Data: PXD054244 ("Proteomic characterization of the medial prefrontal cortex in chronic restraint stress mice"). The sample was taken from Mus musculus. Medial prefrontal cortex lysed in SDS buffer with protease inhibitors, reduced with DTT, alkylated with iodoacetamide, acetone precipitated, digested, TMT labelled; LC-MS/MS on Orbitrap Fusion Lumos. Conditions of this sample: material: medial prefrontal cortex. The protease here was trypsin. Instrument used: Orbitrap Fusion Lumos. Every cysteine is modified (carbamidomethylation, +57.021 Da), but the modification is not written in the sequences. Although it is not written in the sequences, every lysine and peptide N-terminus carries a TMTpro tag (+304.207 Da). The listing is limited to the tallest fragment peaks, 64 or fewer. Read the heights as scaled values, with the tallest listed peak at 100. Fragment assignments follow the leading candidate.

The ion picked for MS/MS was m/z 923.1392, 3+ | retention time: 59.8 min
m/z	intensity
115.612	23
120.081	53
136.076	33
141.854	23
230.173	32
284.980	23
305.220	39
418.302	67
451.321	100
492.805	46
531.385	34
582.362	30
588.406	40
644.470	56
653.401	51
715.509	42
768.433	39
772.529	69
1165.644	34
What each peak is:
* 451.321 = y1
* 582.362 = y2
* 653.401 = y3
* 768.433 = y4
* 418.302 = b1
* 531.385 = b2
* 644.470 = b3
* 715.509 = b4
* 772.529 = b5
* 1165.644 = b8
* 120.081 = imm. F
* 136.076 = imm. Y
Proposed sequence: LLLAGYDDFNCNIWDAMK (fairly confident, 90%)
PTMs: only the fixed ones
Theoretical neutral mass: 2766.4006 Da
Matched intensity: 73%
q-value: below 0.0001
Source protein: Guanine nucleotide-binding protein G(I)/G(S)/G(T) subunit beta-2 (Gnb2, P62880)
Position in protein: 284-301
Order not shown by the fragments: Y6-D8, F9-W14